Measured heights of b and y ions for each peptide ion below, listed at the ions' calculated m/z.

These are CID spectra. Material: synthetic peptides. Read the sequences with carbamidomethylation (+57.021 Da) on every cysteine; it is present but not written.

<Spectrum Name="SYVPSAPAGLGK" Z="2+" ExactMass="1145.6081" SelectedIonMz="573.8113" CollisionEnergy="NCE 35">
<masses>943.488 896.520 797.452 700.399 613.367 605.293 542.330 448.764 399.229 350.171 251.103 204.134</masses>
<heights>30 60 999 30 20 20 70 270 460 360 330 10</heights>
<assignment>"b10" "y10" "y9" "y8" "y7" "b6" "y6" "y10²⁺" "y9²⁺" "b3" "b2" "y2"</assignment>
</Spectrum>

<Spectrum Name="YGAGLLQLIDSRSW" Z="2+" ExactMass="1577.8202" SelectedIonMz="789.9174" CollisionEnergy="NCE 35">
<masses>1358.743 1287.706 1230.684 1131.604 1117.600 1044.572 1004.516 929.545 876.457 816.461 763.373 708.386 703.377 687.872 679.875 650.289 644.356 615.846 575.319 559.304 535.262 502.762 462.235 448.230 349.151 292.129</masses>
<heights>10 100 100 60 979 370 999 330 849 300 919 60 250 50 90 939 50 20 260 40 609 40 220 120 20 20</heights>
<assignment>"y12" "y11" "y10" "b11" "y9" "b10" "y8" "b9" "y7" "b8" "y6" "y13²⁺" "b7" "b13²⁺" "y12²⁺" "y5" "y11²⁺" "y10²⁺" "b6" "y9²⁺" "y4" "y8²⁺" "b5" "y3" "b4" "y2"</assignment>
</Spectrum>

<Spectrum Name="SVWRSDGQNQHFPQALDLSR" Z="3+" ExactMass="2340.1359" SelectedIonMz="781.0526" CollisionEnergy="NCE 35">
<masses>1442.656 1295.588 1183.622 1158.529 1084.019 1046.563 1030.470 984.985 983.961 926.448 916.427 906.935 899.495 869.906 834.387 805.905 802.442 770.358 731.347 721.832 713.365 674.383 656.344 648.297 616.320 603.346 592.315 579.768 529.288 523.785 515.739 490.262 450.251 375.235</masses>
<heights>30 20 40 130 10 200 50 80 210 30 30 20 999 40 30 70 30 40 140 639 140 50 10 250 10 30 30 30 20 30 30 20 40 90</heights>
<assignment>"b12" "b11" "y10" "b10" "b19²⁺" "y9" "b9" "y17²⁺" "b17²⁺" "b16²⁺" "b8" "y16²⁺" "y8" "b15²⁺" "b14²⁺" "y14²⁺" "y7" "b13²⁺" "b6" "b12²⁺" "y12²⁺" "y6" "y11²⁺" "b11²⁺" "b5" "y5" "y10²⁺" "b10²⁺" "b4" "y9²⁺" "b9²⁺" "y4" "y8²⁺" "y3"</assignment>
</Spectrum>